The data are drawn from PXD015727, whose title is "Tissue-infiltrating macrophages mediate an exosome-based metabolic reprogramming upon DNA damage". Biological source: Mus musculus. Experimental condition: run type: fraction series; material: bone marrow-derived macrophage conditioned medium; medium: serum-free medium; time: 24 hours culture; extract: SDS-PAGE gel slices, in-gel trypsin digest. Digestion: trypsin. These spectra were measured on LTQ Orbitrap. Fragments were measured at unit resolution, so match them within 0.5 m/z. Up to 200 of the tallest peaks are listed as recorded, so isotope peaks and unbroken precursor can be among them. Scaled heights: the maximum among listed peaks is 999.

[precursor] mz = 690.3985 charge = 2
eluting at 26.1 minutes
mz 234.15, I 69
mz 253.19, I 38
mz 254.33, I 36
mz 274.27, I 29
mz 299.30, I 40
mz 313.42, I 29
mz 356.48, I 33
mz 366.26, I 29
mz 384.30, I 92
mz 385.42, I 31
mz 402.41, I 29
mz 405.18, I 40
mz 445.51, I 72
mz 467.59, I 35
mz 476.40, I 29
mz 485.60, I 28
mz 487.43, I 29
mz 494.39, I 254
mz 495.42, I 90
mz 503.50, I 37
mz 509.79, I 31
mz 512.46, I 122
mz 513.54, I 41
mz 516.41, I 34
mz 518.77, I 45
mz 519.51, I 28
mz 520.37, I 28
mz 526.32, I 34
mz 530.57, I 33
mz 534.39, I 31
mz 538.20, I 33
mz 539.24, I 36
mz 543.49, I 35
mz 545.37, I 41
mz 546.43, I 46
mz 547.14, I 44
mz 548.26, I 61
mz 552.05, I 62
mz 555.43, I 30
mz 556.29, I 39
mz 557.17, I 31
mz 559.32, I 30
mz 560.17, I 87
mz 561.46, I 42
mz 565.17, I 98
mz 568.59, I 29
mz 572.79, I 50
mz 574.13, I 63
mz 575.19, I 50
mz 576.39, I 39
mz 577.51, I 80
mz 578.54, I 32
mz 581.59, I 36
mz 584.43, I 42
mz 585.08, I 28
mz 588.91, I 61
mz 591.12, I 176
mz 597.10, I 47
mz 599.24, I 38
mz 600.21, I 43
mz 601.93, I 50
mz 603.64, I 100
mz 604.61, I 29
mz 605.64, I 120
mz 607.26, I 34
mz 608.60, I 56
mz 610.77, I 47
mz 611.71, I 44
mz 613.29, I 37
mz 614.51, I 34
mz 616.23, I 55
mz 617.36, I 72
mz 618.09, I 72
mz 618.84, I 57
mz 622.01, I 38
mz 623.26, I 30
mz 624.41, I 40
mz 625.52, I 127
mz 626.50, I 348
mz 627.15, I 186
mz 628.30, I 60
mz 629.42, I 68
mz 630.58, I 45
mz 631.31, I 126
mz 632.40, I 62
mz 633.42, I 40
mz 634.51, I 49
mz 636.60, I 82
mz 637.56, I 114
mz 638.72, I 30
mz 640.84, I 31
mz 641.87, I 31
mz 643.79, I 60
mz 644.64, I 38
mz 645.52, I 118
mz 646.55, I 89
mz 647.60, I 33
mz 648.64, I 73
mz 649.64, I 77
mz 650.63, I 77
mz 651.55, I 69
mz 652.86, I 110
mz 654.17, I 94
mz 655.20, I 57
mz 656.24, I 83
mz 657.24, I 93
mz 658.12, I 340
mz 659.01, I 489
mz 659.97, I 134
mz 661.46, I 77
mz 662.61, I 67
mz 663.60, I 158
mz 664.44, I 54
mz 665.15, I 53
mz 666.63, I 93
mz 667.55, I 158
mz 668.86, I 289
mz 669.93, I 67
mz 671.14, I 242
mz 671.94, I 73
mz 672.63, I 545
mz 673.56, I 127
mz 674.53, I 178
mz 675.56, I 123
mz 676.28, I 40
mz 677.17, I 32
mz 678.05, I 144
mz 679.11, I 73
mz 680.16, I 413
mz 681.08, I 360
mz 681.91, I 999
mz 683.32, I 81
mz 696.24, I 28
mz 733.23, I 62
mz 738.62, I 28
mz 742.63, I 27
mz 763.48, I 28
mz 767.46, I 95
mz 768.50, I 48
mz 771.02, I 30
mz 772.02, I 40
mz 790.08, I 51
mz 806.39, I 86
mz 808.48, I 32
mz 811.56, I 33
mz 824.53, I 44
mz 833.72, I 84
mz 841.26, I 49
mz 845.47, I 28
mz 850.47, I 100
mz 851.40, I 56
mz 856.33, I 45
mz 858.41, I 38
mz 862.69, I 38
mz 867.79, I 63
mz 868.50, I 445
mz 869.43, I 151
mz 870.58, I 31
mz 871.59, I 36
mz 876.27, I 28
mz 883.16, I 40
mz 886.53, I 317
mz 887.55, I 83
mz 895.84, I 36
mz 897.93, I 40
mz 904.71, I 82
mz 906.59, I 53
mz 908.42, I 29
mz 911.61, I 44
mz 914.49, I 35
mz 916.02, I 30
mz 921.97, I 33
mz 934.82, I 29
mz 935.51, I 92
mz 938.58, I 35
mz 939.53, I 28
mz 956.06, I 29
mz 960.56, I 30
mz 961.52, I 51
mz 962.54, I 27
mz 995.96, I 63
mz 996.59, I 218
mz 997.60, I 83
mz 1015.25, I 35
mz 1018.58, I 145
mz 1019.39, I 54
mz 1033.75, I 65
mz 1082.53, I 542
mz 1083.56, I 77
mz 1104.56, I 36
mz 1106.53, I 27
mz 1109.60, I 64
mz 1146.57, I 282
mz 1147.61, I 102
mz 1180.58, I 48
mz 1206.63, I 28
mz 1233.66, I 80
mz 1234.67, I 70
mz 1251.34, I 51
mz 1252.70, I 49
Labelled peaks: 234.15 [y2]; 767.46 [y7]; 868.50 [y8]; 996.59 [y9]; 591.12 [y11^2]; 626.50 [y12^2]; 384.30 [b4]; 512.46 [b5]; 886.53 [b9]; 1146.57 [b11]; 1233.66 [b12]; 850.47 [y8-H2O]; 253.19 [b3-H2O]; 366.26 [b4-H2O]; 667.55 [b7-NH3]; 494.39 [y4 or b5-H2O]; 385.42 [b4 iso1]; 513.54 [b5 iso1]; 768.50 [y7 iso1]; 869.43 [y8 iso1]; 887.55 [b9 iso1]; 997.60 [y9 iso1]; 1147.61 [b11 iso1]
Matches:
* KAALKTASDFISK	99%
Chemical formula: C62H106N16O19; Intensity explained: 20%; Cleavages seen: 8 of 12; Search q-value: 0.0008; Neutral mass: 1378.782 Da